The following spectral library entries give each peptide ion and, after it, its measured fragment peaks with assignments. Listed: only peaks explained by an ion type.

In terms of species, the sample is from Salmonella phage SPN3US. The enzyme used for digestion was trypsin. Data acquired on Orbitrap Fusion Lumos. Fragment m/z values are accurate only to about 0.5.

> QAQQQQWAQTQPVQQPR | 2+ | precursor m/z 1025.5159
175.07	23	y1
272.21	17	y2
328.25	10	b3
400.22	11	y3
439.13	6	b4-NH3
456.20	5	b4
528.29	8	y4
566.34	7	b5-H2O
567.19	10	b5-NH3
695.32	7	b6-NH3
724.35	43	y6
725.42	5	y6 iso1
852.42	16	y7
881.33	9	b7-NH3
953.54	18	y8
961.51	100	y16^2+
1016.48	20	precursor-H2O^2+
1081.53	12	y9
1152.51	18	y10
Reliability: very high, 99%

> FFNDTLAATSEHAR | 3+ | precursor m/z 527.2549
110.17	7	H immonium
120.16	100	F immonium
175.09	10	y1
246.12	9	y2
267.18	42	a2
295.17	9	b2
313.15	13	b5^2+ or y9-H2O^3+
350.90	7	y6^2+
383.27	9	y3
386.26	9	y7^2+
396.17	8	b7-H2O^2+
421.61	7	y8^2+
599.26	15	y5
700.30	25	y6
771.33	31	y7
772.35	8	y7 iso1
842.36	39	y8
843.36	7	y8 iso1
955.38	12	y9
Reliability: very high, 99%